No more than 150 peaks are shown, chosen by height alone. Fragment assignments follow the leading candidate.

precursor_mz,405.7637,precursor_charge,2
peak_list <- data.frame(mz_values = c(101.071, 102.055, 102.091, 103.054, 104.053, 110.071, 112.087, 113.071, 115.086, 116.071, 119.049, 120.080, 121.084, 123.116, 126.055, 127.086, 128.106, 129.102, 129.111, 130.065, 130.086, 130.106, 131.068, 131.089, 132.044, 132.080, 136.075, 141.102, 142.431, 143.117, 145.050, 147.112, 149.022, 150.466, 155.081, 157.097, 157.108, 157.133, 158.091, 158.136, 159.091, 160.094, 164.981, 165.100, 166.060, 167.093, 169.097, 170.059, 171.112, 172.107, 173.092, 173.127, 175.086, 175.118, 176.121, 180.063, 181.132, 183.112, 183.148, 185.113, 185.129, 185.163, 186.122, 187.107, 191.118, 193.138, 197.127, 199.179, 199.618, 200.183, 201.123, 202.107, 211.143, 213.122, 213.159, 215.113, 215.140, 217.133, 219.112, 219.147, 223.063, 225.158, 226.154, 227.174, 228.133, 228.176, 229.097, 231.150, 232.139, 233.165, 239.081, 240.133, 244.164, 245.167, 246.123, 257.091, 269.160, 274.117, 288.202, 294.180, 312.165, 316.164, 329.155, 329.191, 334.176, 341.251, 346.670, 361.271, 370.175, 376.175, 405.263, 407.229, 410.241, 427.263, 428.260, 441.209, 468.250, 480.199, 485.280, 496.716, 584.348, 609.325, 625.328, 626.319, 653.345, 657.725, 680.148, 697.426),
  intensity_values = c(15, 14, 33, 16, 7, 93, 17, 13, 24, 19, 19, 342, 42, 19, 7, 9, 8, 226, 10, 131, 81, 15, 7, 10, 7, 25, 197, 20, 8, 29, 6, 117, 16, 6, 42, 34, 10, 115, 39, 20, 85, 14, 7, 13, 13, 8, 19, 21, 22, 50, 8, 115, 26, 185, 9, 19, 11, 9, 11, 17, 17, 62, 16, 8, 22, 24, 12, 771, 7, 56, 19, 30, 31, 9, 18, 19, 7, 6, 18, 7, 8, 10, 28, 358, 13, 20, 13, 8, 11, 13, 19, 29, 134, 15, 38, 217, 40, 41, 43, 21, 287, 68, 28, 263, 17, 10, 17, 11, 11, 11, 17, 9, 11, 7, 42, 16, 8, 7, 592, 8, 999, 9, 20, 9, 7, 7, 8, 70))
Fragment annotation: 175.118 y1 +R, 232.139 y2 +G, 329.191 y3 +P, 428.260 y4 +V, 485.280 y5 +G, 584.348 y6 +V, 697.426 y7 +L, 227.174 b2 +LL, 157.108 y1-18, 158.091 y1-17, 215.113 y2-17, 312.165 y3-17, 468.250 y5-17, 199.179 a2, 127.086 int PG-28, 129.102 int VG-28, 155.081 int PG, 157.097 int VG, 185.163 int LV-28, 197.127 int VP, 213.159 int LV, 112.087 imm R-17, 129.111 imm R, 176.121 y1+i, 200.183 a2+i, 228.176 b2+i
Proposed sequence: LLVGVPGR
ID confidence: firm
Modifications: none | Formula: C37H67N11O9 | Mass error: +0.6 ppm | Intensity explained: 57% | Cleavages seen: 7 of 7 | Order not shown by the fragments: none

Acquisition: Proteins were digested with trypsin. Source instrument: Q Exactive. The peak lists were processed by MaxQuant, which moves fragments of known charge to their 1+ m/z.